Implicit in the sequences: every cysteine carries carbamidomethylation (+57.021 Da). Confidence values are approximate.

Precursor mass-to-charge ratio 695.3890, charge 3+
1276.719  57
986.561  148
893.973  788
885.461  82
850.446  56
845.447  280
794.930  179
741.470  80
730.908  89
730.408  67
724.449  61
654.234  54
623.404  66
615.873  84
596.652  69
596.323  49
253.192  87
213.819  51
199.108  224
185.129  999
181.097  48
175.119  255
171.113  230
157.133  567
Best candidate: LALPTENDNLYVTPLVRR
Reliability: 0.90
Modifications: none
Molecular formula: C93H154N26O28
Calculated mass: 2083.1426 Da
Bond coverage: 8 of 17
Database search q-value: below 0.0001
Precursor neutral mass: 2083.145 Da
Order not fixed by the main ion series: L1-A2, N7-D8, N9-V12, T13-R17
Peak labels:
175.12,y1
741.47,y6
615.87,y10++
730.41,y12++
794.93,y13++
845.45,y14++
893.97,y15++
596.32,y15+++
185.13,b2
623.40,y5-NH3
724.45,y6-NH3
986.56,y8-NH3
885.46,y15-NH3++
157.13,a2
171.11,int(PT-CO)
181.10,int(PT-H2O)
199.11,int(PT)
596.65,y15+++ 13C
730.91,y12++ 13C

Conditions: The sample under study is from Microbacterium sp. For digestion, trypsin was used. Instrument = Q Exactive HF.